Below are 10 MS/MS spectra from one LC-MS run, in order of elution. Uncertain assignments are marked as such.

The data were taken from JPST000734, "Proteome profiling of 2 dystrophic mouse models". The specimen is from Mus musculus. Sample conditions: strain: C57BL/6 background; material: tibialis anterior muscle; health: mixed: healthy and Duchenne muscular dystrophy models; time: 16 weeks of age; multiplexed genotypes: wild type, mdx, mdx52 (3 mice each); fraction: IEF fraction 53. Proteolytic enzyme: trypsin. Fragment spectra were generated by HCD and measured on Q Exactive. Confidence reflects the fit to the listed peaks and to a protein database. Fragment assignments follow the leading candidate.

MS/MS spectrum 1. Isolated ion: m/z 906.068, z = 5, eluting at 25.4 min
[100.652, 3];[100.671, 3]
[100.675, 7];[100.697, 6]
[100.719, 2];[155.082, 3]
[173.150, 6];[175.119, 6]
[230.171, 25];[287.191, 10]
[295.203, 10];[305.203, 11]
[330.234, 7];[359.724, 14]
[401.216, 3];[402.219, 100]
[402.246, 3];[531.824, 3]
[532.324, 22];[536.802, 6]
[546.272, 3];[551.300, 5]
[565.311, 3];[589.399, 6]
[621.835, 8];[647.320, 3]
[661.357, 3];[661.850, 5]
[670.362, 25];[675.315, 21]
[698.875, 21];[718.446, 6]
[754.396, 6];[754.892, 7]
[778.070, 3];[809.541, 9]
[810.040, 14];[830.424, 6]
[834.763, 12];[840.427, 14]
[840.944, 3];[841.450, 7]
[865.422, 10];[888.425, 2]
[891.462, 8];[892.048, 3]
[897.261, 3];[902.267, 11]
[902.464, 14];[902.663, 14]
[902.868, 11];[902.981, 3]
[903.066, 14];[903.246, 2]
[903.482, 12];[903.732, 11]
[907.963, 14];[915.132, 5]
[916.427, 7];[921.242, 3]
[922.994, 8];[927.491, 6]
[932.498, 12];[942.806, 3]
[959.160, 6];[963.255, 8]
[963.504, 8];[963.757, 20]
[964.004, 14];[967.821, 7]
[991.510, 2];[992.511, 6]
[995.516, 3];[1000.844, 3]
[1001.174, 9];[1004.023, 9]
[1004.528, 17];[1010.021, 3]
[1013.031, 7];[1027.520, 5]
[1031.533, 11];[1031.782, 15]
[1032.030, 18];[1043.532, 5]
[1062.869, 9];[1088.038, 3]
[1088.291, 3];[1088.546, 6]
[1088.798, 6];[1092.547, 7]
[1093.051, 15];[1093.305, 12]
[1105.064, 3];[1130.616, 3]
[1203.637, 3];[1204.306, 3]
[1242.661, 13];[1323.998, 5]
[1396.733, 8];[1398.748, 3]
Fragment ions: 230.171 -> tag ion | 359.724 -> y4(2+) | 532.324 -> y7(2+) | 589.399 -> b3 | 718.446 -> b4 | 902.267 -> precursor-H2O(5+) | 902.464 -> precursor-NH3(5+) | 902.663 -> precursor-NH3(5+) M+1 | 902.868 -> precursor-NH3(5+) M+2 | 902.981 -> y13-NH3(2+) | 903.066 -> precursor-NH3(5+) M+3 | 903.482 -> y13-NH3(2+) M+1
Putative peptide: [+229.1629]-FVIEEVPGELMQEDLATDDVMLLDTWDQVFVWVGK[+229.1629] via the M+1 peak - very low, 30%; alternatively [+229.1629]-GRGLRPGRSQLVHGC[+57.0215]SQDSDELNPGGLGSAGGVGSPEPPTSPR via the M+1 peak - very low, 25%; alternatively something else - low, 45%
More than one peptide fits the precursor and some of the fragments.

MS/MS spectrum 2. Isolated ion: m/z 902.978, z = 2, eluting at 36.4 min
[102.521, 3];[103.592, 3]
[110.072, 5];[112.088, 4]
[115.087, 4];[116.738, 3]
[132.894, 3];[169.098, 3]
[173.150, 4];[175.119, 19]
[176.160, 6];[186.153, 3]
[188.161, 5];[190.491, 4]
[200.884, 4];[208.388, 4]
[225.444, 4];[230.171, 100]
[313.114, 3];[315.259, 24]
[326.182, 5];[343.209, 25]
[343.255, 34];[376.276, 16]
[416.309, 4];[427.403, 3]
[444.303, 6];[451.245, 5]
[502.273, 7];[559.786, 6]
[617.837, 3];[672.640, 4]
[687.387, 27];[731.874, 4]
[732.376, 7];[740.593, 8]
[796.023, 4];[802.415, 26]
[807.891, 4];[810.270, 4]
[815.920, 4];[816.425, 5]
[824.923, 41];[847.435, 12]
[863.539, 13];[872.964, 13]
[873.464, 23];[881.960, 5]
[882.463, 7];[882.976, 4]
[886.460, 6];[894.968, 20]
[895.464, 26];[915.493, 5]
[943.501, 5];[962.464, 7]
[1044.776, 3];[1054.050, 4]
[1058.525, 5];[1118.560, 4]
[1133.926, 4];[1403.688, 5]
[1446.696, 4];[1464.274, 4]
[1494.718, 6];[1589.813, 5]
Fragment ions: 112.088 -> imm(R-NH3) | 175.119 -> y1 | 230.171 -> tag ion | 315.259 -> a1 | 326.182 -> y3-NH3 | 343.209 -> y3 | 343.255 -> b1 | 416.309 -> a2 | 444.303 -> b2 | 502.273 -> y8(2+) | 559.786 -> y9(2+) | 687.387 -> b4 | 731.874 -> b10(2+) | 732.376 -> b10(2+) M+1 | 802.415 -> b5 | 815.920 -> b12(2+) | 816.425 -> b12(2+) M+1 | 915.493 -> b6 | 1118.560 -> y9
Putative peptide: [+229.1629]-LTQDDLEM[+31.9898]VRPAR - fairly high, 85%; alternatively something else - very low, 15%

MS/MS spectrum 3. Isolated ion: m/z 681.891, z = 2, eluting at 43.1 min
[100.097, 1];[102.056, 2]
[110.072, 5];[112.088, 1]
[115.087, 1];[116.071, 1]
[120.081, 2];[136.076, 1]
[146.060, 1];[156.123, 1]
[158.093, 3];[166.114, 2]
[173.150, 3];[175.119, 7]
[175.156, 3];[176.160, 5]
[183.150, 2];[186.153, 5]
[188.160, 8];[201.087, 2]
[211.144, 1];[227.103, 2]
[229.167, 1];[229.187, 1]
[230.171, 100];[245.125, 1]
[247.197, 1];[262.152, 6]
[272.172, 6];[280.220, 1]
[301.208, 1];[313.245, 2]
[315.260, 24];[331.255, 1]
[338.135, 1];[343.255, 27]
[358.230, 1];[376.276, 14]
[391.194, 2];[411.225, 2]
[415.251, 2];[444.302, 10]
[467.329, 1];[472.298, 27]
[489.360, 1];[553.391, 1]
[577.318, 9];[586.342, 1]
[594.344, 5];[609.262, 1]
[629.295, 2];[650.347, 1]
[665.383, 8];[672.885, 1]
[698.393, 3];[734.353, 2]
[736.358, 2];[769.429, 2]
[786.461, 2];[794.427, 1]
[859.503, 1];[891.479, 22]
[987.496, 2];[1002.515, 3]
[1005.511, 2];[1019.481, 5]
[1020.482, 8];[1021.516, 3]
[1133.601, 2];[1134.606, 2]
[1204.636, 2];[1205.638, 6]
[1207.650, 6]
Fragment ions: 102.056 -> imm(E) | 230.171 -> tag ion | 315.260 -> a1 | 343.255 -> b1 | 376.276 -> y1 | 444.302 -> a2 | 472.298 -> b2 | 577.318 -> y2-NH3 | 594.344 -> y2 | 665.383 -> y3 | 672.885 -> precursor-H2O(2+) | 698.393 -> b4 | 769.429 -> b5 | 794.427 -> y4 | 891.479 -> y5 | 987.496 -> b6 | 1002.515 -> y6-H2O
Putative peptide: [+229.1629]-LEPEAW[+31.9898]K[+229.1629] - fairly high, 90%

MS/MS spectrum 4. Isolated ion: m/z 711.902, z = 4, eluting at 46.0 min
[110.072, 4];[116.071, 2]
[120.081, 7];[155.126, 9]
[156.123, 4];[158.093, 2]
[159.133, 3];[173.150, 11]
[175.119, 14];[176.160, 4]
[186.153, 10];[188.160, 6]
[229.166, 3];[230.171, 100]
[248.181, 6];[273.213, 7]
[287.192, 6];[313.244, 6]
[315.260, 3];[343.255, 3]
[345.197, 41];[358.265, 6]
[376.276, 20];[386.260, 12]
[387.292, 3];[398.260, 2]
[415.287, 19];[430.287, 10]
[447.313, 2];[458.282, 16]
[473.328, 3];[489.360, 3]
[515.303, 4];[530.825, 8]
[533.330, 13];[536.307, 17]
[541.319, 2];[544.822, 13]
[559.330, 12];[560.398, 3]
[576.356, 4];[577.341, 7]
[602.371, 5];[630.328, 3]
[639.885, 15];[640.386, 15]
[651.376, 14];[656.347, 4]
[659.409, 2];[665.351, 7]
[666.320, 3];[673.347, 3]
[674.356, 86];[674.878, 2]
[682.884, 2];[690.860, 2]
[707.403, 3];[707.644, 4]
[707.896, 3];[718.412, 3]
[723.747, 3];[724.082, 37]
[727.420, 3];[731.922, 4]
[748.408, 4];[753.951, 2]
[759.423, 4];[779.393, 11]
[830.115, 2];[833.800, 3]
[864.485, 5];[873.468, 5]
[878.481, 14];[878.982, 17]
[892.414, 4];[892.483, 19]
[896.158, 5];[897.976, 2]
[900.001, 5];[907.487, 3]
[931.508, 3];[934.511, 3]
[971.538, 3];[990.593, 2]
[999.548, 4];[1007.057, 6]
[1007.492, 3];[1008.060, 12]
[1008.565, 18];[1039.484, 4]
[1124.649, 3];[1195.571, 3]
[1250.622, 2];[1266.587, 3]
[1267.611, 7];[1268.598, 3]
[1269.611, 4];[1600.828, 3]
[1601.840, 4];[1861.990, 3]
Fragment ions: 120.081 -> imm(F) | 230.171 -> tag ion | 345.197 -> b1 | 358.265 -> y1-H2O | 376.276 -> y1 | 387.292 -> int GK[+229.1629]-CO | 415.287 -> int GK[+229.1629] | 430.287 -> a2 | 458.282 -> b2 | 536.307 -> y2 | 541.319 -> b3-H2O | 544.822 -> b6(2+) | 559.330 -> b3 | 651.376 -> b11(3+) | 656.347 -> b4-H2O | 659.409 -> int GK[+229.1629]PF | 665.351 -> y3 | 674.356 -> b4 | 682.884 -> y7(2+) | 724.082 -> y12(3+) | 779.393 -> y4 | 833.800 -> y15(3+) | 864.485 -> int PFFK[+229.1629]D | 878.481 -> y10(2+) | 878.982 -> y10(2+) M+1 | 892.483 -> y5
Putative peptide: [+229.1629]-DITN[+0.9840]GK[+229.1629]PFFK[+229.1629]DINEC[+57.0215]K[+229.1629] via the M+1 peak - fairly high, 90%

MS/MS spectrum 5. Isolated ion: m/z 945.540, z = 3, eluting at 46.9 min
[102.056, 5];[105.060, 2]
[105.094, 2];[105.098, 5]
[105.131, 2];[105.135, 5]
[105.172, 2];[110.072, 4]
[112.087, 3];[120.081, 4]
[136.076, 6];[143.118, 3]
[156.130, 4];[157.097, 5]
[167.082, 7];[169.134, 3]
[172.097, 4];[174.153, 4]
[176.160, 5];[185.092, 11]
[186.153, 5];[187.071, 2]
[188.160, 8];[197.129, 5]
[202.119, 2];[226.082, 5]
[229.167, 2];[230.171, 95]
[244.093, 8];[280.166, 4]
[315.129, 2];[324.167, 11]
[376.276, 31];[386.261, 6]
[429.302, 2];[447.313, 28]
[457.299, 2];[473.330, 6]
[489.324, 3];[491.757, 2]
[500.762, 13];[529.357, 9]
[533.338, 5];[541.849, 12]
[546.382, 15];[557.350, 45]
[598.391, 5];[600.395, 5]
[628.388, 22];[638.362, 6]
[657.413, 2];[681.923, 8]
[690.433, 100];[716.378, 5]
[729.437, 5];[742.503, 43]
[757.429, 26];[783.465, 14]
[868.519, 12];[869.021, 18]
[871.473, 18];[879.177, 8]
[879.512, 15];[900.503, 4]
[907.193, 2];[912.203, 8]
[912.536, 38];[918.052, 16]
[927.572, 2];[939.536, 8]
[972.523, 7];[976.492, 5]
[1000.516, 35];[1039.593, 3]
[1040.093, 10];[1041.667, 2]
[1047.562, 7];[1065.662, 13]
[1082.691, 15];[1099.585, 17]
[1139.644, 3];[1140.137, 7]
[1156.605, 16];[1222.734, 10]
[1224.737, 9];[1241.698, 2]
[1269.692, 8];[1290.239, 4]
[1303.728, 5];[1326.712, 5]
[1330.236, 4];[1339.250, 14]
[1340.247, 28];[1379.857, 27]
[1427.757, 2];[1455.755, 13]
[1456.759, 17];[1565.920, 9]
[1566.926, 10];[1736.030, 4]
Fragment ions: 102.056 -> imm(E) | 112.087 -> imm(R-NH3) | 157.097 -> int VG | 167.082 -> int PS-H2O | 169.134 -> int PV-CO | 185.092 -> int PS | 187.071 -> int GE | 197.129 -> int PV | 226.082 -> int EN-H2O | 230.171 -> tag ion | 244.093 -> int EN | 315.129 -> int AEN | 376.276 -> y1 | 429.302 -> y2-H2O | 447.313 -> y2 | 491.757 -> b6-H2O(2+) | 500.762 -> b6(2+) | 529.357 -> a2 | 533.338 -> y8-NH3(2+) | 541.849 -> y8(2+) | 546.382 -> y3 | 557.350 -> b2 | 598.391 -> y9(2+) | 600.395 -> a3 | 628.388 -> b3 | 638.362 -> int PSLPSR | 681.923 -> y11-NH3(2+) | 690.433 -> y11(2+) | 729.437 -> a4 | 742.503 -> y5 | 757.429 -> b4 | 783.465 -> y13(2+) | 868.519 -> y15(2+) | 869.021 -> y15(2+) M+1 | 871.473 -> b5 | 918.052 -> y16(2+) | 939.536 -> precursor-H2O(3+) | 972.523 -> a6 | 1000.516 -> b6 | 1039.593 -> y18(2+) | 1065.662 -> y8-NH3 | 1082.691 -> y8 | 1099.585 -> b7 | 1139.644 -> y20(2+) | 1140.137 -> y20(2+) M+1 | 1156.605 -> b8 | 1241.698 -> a9 | 1269.692 -> b9 | 1326.712 -> b10 | 1379.857 -> y11 | 1427.757 -> a11 | 1455.755 -> b11 | 1456.759 -> b11 M+1 | 1565.920 -> y13 | 1566.926 -> y13 M+1 | 1736.030 -> y15
Putative peptide: [+229.1629]-VK[+100.0160]AENEVGIGEPSLPSRPVVAK[+229.1629] - fairly high, 90%

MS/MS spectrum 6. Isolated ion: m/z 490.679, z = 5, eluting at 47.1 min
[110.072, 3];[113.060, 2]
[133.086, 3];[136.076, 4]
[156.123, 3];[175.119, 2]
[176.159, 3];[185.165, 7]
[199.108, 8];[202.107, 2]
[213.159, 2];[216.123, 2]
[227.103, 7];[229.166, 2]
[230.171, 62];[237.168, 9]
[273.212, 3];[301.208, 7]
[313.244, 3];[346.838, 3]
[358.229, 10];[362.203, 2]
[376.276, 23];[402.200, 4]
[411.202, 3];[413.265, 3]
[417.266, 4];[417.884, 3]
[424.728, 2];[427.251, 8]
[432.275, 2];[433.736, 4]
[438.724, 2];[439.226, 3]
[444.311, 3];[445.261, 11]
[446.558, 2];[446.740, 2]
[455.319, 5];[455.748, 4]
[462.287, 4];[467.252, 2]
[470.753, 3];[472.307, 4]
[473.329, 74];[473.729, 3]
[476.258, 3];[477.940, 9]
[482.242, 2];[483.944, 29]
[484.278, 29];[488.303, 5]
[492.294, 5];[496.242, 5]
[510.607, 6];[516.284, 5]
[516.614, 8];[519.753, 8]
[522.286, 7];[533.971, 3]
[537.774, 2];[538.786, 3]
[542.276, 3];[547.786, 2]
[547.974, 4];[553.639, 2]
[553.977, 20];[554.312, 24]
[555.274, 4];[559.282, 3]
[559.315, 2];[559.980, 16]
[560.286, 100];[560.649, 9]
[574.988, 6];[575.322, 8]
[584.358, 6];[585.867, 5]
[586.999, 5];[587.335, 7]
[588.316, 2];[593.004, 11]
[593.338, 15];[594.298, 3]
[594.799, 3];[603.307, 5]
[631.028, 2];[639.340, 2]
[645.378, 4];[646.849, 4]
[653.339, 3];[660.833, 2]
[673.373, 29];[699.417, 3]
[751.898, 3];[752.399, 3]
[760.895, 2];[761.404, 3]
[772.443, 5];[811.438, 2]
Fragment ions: 185.165 -> int LV-CO | 199.108 -> int PE-CO | 213.159 -> int LV | 227.103 -> int PE | 230.171 -> tag ion | 237.168 -> y2(2+) | 273.212 -> a1 | 301.208 -> b1 | 358.229 -> b2 | 376.276 -> y1 | 417.266 -> a3 | 427.251 -> b3-H2O | 445.261 -> b3 | 455.319 -> y2-H2O | 472.307 -> int GGK[+229.1629] | 473.329 -> y2 | 522.286 -> y11(3+) | 542.276 -> b4-H2O | 559.980 -> y12(3+) | 560.286 -> b4 | 584.358 -> y3-H2O | 585.867 -> y7(2+) | 593.004 -> y13(3+) | 593.338 -> y13(3+) M+1 | 645.378 -> a5 | 673.373 -> b5 | 772.443 -> b6
Putative peptide: [+229.1629]-AGSDLVLDAAVGGK[+229.1629]PEPK[+229.1629] + a calcium ion in place of two protons (+37.947 Da) (site open) - fairly high, 90%

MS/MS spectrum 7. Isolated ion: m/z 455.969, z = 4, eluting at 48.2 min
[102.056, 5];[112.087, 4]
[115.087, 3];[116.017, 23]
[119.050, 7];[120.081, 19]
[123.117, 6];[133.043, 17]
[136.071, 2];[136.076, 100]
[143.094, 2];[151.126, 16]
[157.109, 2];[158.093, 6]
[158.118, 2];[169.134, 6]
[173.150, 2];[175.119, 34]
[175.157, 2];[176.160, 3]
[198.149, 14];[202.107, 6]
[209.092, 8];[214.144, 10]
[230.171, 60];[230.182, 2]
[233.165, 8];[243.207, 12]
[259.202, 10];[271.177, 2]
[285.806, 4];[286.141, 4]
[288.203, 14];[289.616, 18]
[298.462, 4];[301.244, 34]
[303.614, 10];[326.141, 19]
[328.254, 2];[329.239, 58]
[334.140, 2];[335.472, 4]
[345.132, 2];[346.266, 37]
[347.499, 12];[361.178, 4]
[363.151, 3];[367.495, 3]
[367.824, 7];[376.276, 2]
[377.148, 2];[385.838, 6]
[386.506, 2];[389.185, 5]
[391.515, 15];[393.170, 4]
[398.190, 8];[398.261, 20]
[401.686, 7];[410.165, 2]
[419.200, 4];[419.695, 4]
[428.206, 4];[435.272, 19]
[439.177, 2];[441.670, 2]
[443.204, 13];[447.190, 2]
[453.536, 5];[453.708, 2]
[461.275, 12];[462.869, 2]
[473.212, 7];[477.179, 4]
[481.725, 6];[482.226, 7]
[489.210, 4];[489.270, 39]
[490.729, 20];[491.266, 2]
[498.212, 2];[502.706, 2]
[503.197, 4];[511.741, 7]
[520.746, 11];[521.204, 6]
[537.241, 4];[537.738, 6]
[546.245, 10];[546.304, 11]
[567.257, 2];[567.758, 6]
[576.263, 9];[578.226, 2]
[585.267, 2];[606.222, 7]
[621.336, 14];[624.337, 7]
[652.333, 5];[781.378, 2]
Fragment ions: 102.056 -> imm(E) | 112.087 -> imm(R-NH3) | 120.081 -> imm(F) | 133.043 -> imm(C(cam)) | 136.076 -> imm(Y) | 157.109 -> y1-H2O | 158.093 -> y1-NH3 | 175.119 -> y1 | 230.171 -> tag ion | 271.177 -> y2-NH3 | 288.203 -> y2 | 301.244 -> a1 | 329.239 -> b1 | 419.200 -> y7-H2O(2+) | 419.695 -> y7-NH3(2+) | 428.206 -> y7(2+) | 435.272 -> y3 | 461.275 -> a2 | 489.270 -> b2 | 511.741 -> y9-H2O(2+) | 520.746 -> y9(2+) | 576.263 -> y10-H2O(2+) | 585.267 -> y10(2+) | 624.337 -> a3 | 652.333 -> b3 | 781.378 -> b4
Putative peptide: [+229.1629]-VC[+57.0215]YEGQPVGEFIR with a calcium ion in place of two protons (+37.947 Da) (unlocalised) - fairly high, 90%

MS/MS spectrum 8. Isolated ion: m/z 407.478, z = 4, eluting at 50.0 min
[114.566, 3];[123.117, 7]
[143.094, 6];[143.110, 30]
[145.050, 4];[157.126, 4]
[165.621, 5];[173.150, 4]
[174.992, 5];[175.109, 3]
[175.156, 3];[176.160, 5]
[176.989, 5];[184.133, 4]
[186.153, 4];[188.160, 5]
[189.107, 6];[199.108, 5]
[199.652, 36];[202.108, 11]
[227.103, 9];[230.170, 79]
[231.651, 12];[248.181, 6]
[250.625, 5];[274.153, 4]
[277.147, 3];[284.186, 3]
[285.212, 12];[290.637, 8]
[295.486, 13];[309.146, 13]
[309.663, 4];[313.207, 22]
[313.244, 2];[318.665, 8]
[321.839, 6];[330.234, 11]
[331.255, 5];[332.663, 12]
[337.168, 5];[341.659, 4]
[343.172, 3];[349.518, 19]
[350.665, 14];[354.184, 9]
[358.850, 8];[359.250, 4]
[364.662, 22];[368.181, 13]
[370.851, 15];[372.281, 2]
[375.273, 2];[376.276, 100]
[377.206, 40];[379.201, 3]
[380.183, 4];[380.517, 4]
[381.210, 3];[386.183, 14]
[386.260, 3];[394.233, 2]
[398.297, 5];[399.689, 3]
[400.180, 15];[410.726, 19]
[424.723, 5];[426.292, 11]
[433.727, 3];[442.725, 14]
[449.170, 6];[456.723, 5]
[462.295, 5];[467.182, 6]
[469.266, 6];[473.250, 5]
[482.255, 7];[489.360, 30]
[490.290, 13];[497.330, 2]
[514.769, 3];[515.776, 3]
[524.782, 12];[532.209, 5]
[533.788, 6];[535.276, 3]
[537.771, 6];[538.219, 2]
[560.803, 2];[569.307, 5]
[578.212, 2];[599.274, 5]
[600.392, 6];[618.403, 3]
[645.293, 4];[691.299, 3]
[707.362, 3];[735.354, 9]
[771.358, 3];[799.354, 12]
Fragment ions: 230.170 -> tag ion | 359.250 -> y1-NH3 | 376.276 -> y1 | 377.206 -> b1 | 426.292 -> b2-CH4SO | 449.170 -> int E[+37.9469]AIP | 462.295 -> a2 | 489.360 -> y2 | 490.290 -> b2 | 497.330 -> b3-CH4SO | 524.782 -> y7-H2O(2+) | 533.788 -> y7(2+) | 569.307 -> y8(2+) | 600.392 -> y3-H2O | 618.403 -> y3 | 735.354 -> b5-CH4SO | 771.358 -> a5 | 799.354 -> b5
Putative peptide: [+229.1629]-M[+15.9949]IAEAIPELK[+229.1629] with a calcium ion in place of two protons (+37.947 Da) (unlocalised) - fairly high, 90%

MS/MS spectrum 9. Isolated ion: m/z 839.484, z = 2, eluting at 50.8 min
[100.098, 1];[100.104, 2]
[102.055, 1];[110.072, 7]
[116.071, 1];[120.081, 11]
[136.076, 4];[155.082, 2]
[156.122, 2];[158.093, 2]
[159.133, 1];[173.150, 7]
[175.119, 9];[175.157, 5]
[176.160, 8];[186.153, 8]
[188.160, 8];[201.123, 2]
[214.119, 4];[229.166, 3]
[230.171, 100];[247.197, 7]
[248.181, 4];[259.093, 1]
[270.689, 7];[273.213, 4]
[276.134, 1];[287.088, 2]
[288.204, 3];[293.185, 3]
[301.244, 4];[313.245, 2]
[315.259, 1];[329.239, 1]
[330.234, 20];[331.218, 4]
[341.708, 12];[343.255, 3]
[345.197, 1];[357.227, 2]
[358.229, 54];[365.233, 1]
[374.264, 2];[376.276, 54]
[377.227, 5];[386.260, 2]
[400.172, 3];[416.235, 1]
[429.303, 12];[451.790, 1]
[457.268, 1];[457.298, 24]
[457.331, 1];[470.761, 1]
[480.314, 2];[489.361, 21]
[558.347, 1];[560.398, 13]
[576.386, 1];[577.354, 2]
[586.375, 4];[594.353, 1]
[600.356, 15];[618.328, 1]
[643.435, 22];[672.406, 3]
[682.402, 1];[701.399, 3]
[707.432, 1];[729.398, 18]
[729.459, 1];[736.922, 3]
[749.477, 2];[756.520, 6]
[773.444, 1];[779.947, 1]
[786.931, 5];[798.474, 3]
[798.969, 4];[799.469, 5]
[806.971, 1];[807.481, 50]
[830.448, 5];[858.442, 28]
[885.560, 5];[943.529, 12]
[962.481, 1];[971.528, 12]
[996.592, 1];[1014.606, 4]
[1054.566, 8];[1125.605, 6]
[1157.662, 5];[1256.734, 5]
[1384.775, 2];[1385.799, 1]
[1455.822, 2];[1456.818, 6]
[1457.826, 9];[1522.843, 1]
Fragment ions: 102.055 -> imm(E) | 230.171 -> tag ion | 330.234 -> a1 | 358.229 -> b1 | 376.276 -> y1 | 429.303 -> a2 | 457.298 -> b2 | 489.361 -> y2 | 560.398 -> y3 | 600.356 -> b3 | 643.435 -> y4-CH4SO | 707.432 -> y4 | 729.398 -> b4 | 756.520 -> y5-CH4SO | 807.481 -> precursor-CH4SO(2+) | 830.448 -> a5 | 858.442 -> b5 | 885.560 -> y6-CH4SO | 943.529 -> a6 | 971.528 -> b6 | 1014.606 -> y7-CH4SO | 1054.566 -> b7-CH4SO | 1125.605 -> b8-CH4SO | 1157.662 -> y8-CH4SO | 1256.734 -> y9-CH4SO
Putative peptide: [+229.1629]-QVE[+14.0157]EEIM[+15.9949]ALK[+229.1629] - fairly high, 90%

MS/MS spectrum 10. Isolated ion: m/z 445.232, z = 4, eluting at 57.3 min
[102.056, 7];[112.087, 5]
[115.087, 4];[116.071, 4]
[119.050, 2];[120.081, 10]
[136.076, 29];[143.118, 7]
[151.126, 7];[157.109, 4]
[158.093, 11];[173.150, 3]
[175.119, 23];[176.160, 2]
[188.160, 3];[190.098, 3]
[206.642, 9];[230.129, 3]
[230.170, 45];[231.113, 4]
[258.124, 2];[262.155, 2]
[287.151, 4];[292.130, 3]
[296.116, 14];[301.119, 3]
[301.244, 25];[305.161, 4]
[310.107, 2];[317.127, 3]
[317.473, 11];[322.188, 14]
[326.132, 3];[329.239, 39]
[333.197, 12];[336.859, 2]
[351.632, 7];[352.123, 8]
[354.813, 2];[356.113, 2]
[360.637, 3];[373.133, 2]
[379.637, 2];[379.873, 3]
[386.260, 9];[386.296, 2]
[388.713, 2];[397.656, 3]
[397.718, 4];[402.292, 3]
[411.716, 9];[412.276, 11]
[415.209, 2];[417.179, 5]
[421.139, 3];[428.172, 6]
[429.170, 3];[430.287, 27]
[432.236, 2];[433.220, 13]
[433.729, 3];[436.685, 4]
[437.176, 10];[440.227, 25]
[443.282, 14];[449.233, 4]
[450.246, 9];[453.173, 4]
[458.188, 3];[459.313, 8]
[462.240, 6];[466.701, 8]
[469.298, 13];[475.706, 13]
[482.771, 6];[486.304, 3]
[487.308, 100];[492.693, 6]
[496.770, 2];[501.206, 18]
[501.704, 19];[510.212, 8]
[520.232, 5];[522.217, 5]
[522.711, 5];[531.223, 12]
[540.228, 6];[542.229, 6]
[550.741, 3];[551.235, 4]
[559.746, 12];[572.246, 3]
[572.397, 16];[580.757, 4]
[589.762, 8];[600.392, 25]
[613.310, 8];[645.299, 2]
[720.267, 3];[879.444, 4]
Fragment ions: 102.056 -> imm(E) | 112.087 -> imm(R-NH3) | 120.081 -> imm(F) | 136.076 -> imm(Y) | 157.109 -> y1-H2O | 158.093 -> y1-NH3 | 175.119 -> y1 | 230.170 -> tag ion | 292.130 -> int YQ | 301.244 -> a1 | 305.161 -> y2-NH3 | 322.188 -> y2 | 329.239 -> b1 | 402.292 -> a2 | 412.276 -> b2-H2O | 430.287 -> b2 | 432.236 -> y3-H2O | 433.220 -> y3-NH3 | 450.246 -> y3 | 459.313 -> a3 | 466.701 -> y7-H2O(2+) | 469.298 -> b3-H2O | 475.706 -> y7(2+) | 487.308 -> b3 | 531.223 -> y8-H2O(2+) | 540.228 -> y8(2+) | 572.397 -> a4 | 580.757 -> y9-H2O(2+) | 589.762 -> y9(2+) | 600.392 -> b4 | 613.310 -> y4
Putative peptide: [+229.1629]-VTGLVEGLEYQFR and a calcium ion in place of two protons (+37.947 Da), position not fixed by the fragments - fairly high, 90%